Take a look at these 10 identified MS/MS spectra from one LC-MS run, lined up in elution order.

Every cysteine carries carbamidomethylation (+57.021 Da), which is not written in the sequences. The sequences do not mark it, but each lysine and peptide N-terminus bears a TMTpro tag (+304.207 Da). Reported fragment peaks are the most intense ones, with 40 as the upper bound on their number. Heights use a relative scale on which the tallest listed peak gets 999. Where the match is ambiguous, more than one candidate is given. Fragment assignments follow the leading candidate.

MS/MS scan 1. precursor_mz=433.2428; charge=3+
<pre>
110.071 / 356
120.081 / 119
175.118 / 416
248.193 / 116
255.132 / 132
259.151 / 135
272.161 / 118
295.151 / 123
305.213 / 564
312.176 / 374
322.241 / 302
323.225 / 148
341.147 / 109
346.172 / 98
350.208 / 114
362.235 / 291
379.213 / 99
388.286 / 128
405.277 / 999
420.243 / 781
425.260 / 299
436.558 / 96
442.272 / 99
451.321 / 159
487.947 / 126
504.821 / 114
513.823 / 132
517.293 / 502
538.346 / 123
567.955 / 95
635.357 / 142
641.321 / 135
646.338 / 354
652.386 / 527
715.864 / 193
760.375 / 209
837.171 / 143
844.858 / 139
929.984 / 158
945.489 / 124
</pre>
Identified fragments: 175.118 = y1 +R | 312.176 = y2 +H | 425.260 = y3 +L | 538.346 = y4 +I | 652.386 = y5 +N | 420.243 = b1 +D | 517.293 = b2 +P | 646.338 = b3 +E | 760.375 = b4 +N | 295.151 = y2-17 | 635.357 = y5-17 | 341.147 = int. PEN | 110.071 = immonium H | 305.213 = cleaved tag
Peptide call: DPENILHR (confidence 99%)
Calculated monoisotopic mass: 1296.7111 Da; Backbone bonds with an ion: 7 of 7; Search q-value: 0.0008

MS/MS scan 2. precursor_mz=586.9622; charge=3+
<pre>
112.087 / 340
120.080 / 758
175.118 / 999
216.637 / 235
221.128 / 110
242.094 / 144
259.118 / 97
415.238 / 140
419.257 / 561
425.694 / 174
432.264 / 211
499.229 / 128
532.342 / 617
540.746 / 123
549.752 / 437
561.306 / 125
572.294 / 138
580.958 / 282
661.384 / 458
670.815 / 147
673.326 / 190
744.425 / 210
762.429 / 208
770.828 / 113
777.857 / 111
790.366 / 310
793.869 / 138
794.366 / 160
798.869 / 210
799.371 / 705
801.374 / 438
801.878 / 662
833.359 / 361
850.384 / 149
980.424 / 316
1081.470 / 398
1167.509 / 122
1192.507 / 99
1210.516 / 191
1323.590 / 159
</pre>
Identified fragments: 175.118 = y1 +R | 432.264 = y3 +TR | 216.637 = y3^2 | 561.306 = y4 +E | 850.384 = y6 +CE | 425.694 = y6^2 | 499.229 = y7^2 +F | 549.752 = y8^2 +T | 670.815 = y10^2 +LE | 419.257 = b1 +N | 532.342 = b2 +L | 661.384 = b3 +E | 762.429 = b4 +T | 415.238 = y3-17 | 673.326 = y5-17 | 833.359 = y6-17 | 980.424 = y7-17 | 1081.470 = y8-17 | 540.746 = y8-18^2 | 1210.516 = y9-17 | 1323.590 = y10-17 | 744.425 = b4-18 | 580.958 = precursor-18^3 | 112.087 = immonium R-17 | 120.080 = immonium F
Peptide call: NLETFCEETRR (confidence 99%)
Calculated monoisotopic mass: 1757.8691 Da; Backbone bonds with an ion: 8 of 10; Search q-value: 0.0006

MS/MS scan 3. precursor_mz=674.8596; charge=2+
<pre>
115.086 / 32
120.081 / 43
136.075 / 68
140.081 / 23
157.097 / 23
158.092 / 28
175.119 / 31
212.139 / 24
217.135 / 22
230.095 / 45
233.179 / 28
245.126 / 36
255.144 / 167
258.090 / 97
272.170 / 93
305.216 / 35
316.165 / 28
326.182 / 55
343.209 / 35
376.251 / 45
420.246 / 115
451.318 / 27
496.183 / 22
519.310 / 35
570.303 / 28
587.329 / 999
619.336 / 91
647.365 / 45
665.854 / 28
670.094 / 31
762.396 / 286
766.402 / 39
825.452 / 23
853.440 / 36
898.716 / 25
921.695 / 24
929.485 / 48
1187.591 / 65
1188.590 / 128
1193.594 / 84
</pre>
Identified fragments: 175.119 = y1 +R | 272.170 = y2 +P | 343.209 = y3 +A | 587.329 = y5 +PF | 929.485 = y8 +VQD | 420.246 = b1 +D | 519.310 = b2 +V | 647.365 = b3 +Q | 762.396 = b4 +D | 158.092 = y1-17 | 255.144 = y2-17 | 326.182 = y3-17 | 570.303 = y5-17 | 665.854 = precursor-18^2 | 217.135 = int. PF-28 | 245.126 = int. PF | 316.165 = int. PFA | 120.081 = immonium F | 305.216 = cleaved tag
Peptide call: DVQDPFAPR (confidence 99%)
Calculated monoisotopic mass: 1347.7108 Da; Backbone bonds with an ion: 7 of 8; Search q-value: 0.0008

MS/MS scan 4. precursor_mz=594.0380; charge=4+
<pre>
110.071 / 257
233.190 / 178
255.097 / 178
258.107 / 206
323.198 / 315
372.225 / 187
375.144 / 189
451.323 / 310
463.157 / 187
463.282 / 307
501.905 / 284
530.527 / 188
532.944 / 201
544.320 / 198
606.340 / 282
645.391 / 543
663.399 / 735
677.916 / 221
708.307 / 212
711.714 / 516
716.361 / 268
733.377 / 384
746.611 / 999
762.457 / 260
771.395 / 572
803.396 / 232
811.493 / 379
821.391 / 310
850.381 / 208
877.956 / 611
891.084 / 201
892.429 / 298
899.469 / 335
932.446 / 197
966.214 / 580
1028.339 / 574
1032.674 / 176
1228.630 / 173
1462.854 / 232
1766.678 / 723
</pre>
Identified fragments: 708.307 = y6 | 821.391 = y7 +I | 463.282 = b2 +GT | 663.399 = b4 +LS | 645.391 = b4-18
Peptide call: GTLSVMEDSAQEIATCNSR (confidence 90%)
Calculated monoisotopic mass: 2372.1273 Da; Backbone bonds with an ion: 4 of 18; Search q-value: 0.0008

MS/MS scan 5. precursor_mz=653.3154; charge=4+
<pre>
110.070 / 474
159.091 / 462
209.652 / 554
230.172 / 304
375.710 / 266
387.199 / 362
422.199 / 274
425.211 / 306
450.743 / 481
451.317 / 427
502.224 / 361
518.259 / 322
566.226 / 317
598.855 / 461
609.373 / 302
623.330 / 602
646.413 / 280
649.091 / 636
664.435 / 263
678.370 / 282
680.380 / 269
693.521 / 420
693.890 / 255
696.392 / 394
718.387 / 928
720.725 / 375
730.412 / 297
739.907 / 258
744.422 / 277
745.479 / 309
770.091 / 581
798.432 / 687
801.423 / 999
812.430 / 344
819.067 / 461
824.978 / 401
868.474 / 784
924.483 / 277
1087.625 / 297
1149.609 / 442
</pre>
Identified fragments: 566.226 = y4 | 646.413 = b3 +IID | 745.479 = b4 +V | 1087.625 = b7 +VQD | 801.423 = b11^2 | 387.199 = y3-64 | 502.224 = y4-64 | 110.070 = immonium H | 159.091 = immonium W
Peptide call: IIDVVQDHYVDWEQDM[Oxidation]ER (confidence 90%)
Calculated monoisotopic mass: 2609.2393 Da; Backbone bonds with an ion: 5 of 17; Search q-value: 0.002

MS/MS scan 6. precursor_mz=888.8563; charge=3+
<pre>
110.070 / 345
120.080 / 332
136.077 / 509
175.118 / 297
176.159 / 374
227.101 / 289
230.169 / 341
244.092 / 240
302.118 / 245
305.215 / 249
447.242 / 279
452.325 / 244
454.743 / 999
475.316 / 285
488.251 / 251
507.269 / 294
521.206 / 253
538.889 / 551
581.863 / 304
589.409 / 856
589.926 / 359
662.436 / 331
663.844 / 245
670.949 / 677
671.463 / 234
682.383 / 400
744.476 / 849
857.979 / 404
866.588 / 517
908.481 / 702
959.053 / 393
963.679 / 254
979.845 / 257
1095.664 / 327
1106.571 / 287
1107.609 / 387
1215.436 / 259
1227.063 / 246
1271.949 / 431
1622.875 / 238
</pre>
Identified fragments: 682.383 = y3 +ACK | 908.481 = y5 +PE | 454.743 = y5^2 | 1106.571 = y7 +PT | 963.679 = b3 +KII | 538.889 = b4^2 +L | 589.409 = b5^2 +T | 670.949 = b6^2 +Y | 744.476 = b7^2 +F | 1107.609 = b14^2 | 662.436 = b6-17^2 | 227.101 = int. PE | 120.080 = immonium F | 136.077 = immonium Y | 305.215 = cleaved tag
Peptide call: KIILTYFAPTPEACK (confidence 99%)
Calculated monoisotopic mass: 2663.5542 Da; Backbone bonds with an ion: 9 of 14; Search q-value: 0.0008

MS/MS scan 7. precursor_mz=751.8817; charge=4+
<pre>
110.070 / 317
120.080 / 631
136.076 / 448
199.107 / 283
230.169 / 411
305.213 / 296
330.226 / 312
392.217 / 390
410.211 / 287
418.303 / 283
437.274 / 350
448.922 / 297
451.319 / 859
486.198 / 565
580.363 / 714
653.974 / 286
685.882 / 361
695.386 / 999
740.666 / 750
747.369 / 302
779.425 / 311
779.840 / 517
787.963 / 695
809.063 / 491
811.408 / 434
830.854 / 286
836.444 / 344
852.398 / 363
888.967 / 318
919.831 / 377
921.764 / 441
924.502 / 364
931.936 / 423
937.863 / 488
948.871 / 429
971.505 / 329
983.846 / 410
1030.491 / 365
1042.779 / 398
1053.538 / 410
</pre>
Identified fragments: 451.319 = y1 +K | 580.363 = y2 +E | 695.386 = y3 +D | 971.505 = y5 +EF | 811.408 = b4 | 924.502 = b5 +L | 1053.538 = b6 +E | 747.369 = precursor-18^4 | 486.198 = int. PCVE | 120.080 = immonium F | 136.076 = immonium Y | 305.213 = cleaved tag
Peptide call: EVDYLETQNPALPCVEFDEK (confidence 90%)
Calculated monoisotopic mass: 3003.5033 Da; Backbone bonds with an ion: 7 of 19; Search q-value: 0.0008

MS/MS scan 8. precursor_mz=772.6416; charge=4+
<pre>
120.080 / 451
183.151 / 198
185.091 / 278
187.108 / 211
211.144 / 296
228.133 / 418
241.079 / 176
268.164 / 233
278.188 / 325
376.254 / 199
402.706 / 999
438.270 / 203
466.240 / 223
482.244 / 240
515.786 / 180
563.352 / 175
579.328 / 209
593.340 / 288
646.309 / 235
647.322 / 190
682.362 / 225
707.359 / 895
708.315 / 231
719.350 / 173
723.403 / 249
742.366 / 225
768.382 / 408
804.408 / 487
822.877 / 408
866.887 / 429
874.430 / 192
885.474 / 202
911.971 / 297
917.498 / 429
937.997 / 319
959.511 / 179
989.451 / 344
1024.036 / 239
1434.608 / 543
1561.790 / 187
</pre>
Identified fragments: 646.309 = y6 | 874.430 = y8 +VE | 989.451 = y9 +D | 1434.608 = y13 | 822.877 = y15^2 +PL | 376.254 = b1 +A | 707.359 = b4 +SED | 804.408 = b5 +P | 917.498 = b6 +L | 768.382 = precursor-17^4 | 268.164 = int. PLG | 438.270 = int. PLLN
Peptide call: ASEDPLLNLVSPLGCEVDVEEGDLGR (confidence 90%)
Calculated monoisotopic mass: 3086.5403 Da; Backbone bonds with an ion: 9 of 25; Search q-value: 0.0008

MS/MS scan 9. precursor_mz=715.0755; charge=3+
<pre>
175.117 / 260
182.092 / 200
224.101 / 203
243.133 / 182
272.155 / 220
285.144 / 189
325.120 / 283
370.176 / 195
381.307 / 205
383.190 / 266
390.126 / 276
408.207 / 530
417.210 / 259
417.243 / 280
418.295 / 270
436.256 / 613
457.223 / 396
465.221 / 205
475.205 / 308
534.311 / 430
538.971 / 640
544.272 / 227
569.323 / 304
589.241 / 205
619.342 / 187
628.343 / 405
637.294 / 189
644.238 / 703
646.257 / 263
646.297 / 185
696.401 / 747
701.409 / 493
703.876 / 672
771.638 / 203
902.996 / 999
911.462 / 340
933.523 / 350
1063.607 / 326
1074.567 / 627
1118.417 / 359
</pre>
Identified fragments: 175.117 = y1 +R | 417.243 = y3 +LE | 619.342 = y5 +TT | 1063.607 = y9 | 436.256 = b1 +M | 696.401 = b3 +IF
Peptide call: MIFIPSSIAFLTTLER (confidence 90%)
Calculated monoisotopic mass: 2142.2083 Da; Backbone bonds with an ion: 6 of 15; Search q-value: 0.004

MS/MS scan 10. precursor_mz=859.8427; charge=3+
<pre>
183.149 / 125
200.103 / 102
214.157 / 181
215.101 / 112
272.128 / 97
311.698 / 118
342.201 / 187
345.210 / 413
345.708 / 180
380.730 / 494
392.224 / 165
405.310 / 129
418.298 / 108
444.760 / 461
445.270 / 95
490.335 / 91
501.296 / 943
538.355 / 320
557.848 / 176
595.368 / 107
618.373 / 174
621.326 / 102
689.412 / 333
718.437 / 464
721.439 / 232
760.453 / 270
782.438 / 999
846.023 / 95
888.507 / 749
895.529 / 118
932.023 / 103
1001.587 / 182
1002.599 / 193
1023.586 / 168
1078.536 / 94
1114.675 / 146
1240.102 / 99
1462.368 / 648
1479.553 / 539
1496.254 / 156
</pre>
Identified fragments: 538.355 = y2 +SK | 782.438 = y4 +PM[Oxidation] | 895.529 = y5 +L | 1023.586 = y6 +Q | 618.373 = b3 +ALE | 689.412 = b4 +A | 760.453 = b5 +A | 888.507 = b6 +Q | 1001.587 = b7 +I | 1114.675 = b8 +I | 718.437 = y4-64 | 342.201 = int. IID | 1002.599 = b7 isotope
Peptide call: ALEAAQIIIDVLQLPM[Oxidation]SK (confidence 98%)
Calculated monoisotopic mass: 2576.5108 Da; Backbone bonds with an ion: 10 of 17; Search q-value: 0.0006

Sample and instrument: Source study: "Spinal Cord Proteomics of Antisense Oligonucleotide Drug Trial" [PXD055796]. The specimen is from Homo sapiens. Sample conditions: run type: fraction series; material: spinal cord tissue; extract: high-pH reversed-phase peptide fraction; fraction: 55. The peptides come from proteins digested with trypsin. Data were collected with HCD fragmentation on Orbitrap Astral.